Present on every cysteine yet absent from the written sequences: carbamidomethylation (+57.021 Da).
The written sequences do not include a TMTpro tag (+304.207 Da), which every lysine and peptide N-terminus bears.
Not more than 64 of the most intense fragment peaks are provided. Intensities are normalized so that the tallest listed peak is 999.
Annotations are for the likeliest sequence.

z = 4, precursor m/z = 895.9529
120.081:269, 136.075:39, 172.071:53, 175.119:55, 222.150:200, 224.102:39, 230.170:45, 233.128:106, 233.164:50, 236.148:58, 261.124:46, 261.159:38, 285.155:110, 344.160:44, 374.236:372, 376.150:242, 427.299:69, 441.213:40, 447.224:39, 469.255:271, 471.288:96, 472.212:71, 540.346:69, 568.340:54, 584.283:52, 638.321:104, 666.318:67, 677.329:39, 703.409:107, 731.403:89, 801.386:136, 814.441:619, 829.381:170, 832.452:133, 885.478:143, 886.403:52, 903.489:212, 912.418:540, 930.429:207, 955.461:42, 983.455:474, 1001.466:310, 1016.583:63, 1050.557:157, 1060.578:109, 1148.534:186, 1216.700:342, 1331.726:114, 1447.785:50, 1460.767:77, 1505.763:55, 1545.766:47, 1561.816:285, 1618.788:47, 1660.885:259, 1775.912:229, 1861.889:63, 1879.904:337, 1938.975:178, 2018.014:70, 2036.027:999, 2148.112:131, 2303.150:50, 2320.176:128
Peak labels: y1+ 175.119 | y3+ 469.255 | y4+ 584.283 | y5+ 1016.583 | y7+ 1216.700 | y8+ 1331.726 | y9+ 1460.767 | y10+ 1561.816 | y11+ 1660.885 | y12+ 1775.912 | y13+ 1938.975 | y14+ 2036.027 | y17+ 2320.176 | b1+ 472.212 | b3+ 666.318 | b4+ 829.381 | b5+ 930.429 | b6+ 1001.466 | b7+ 1148.534 | b11+ 1545.766 | y14-H2O+ 2018.014 | y17-NH3+ 2303.150 | b2-H3PO4+ 471.288 | b3-H3PO4+ 568.340 | b4-H3PO4+ 731.403 | b5-H3PO4+ 832.452 | b5-H2O+ 912.418 | b6-H3PO4+ 903.489 | b6-H2O+ 983.455 | b7-H3PO4+ 1050.557 | b11-H3PO4+ 1447.785 | a3+ 638.321 | a4+ 801.386 | GN internal 172.071 | PY-CO internal 233.128 | FL-CO internal 233.164 | PY internal 261.124 | FL internal 261.159 | LGN internal 285.155 | PYD internal 376.150 | PPYTAF internal 677.329 | immonium F 120.081 | immonium Y 136.075
Hits:
#1 S[+79.9663]PPYTAFLGNLPYDVTEDSIKDFFR - 0.99
Chemical formula: C151[13C]14H245N32[15N]4O50P
Theoretical neutral mass: 3579.7824 Da
Error: +0.0 ppm
Share of listed intensity explained: 73%
Source protein: Eukaryotic translation initiation factor 4B (Eif4b, Q8BGD9)
Residues: 93-117
Residues the ladder does not order: G9-L11, S19-I20

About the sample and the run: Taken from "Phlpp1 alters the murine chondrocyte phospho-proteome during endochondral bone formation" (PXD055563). The sample analysed here came from Mus musculus. Protein digestion was performed with trypsin. The spectra were recorded on Orbitrap Fusion Lumos.